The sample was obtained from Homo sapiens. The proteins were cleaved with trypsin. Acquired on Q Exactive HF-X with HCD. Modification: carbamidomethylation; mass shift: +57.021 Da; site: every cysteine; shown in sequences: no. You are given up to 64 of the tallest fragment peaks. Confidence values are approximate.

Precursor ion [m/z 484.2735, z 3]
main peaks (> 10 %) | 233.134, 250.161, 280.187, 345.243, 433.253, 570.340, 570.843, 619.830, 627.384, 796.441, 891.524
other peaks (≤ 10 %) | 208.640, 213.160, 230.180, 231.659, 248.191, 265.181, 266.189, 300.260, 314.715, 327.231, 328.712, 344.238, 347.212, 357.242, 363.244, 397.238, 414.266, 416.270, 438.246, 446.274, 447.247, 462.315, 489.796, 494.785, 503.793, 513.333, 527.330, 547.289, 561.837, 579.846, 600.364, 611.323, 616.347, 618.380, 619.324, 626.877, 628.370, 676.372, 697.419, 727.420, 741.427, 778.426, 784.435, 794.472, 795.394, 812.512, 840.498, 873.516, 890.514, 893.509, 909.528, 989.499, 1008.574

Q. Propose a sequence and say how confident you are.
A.
- VISR[Label:13C(6)]PPPSVS[Phospho]PPK[Label:2H(4)] (firm)

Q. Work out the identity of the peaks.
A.
- 248.191: y(2)+
- 345.243: y(3)+
- 795.394: y(7)+
- 989.499: y(9)+
- 619.830: y(11)++
- 676.372: y(12)++
- 213.160: b(2)+
- 462.315: b(4)+
- 231.659: b(4)++
- 280.187: b(5)++
- 328.712: b(6)++
- 840.498: b(8)+
- 230.180: y(2)-H2O+
- 327.231: y(3)-H2O+
- 414.266: y(4)-H3PO4+
- 513.333: y(5)-H3PO4+
- 600.364: y(6)-H3PO4+
- 697.419: y(7)-H3PO4+
- 794.472: y(8)-H3PO4+
- 891.524: y(9)-H3PO4+
- 527.330: y(10)-H3PO4++
- 570.843: y(11)-H3PO4++
- 611.323: y(11)-NH3++
- 627.384: y(12)-H3PO4++
- 812.512: a(8)+
- 250.161: internal SR[Label:13C(6)]
- 347.212: internal SR[Label:13C(6)]P
- 363.244: internal ISR[Label:13C(6)]

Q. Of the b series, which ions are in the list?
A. b2, b4, b5, b6 and b8.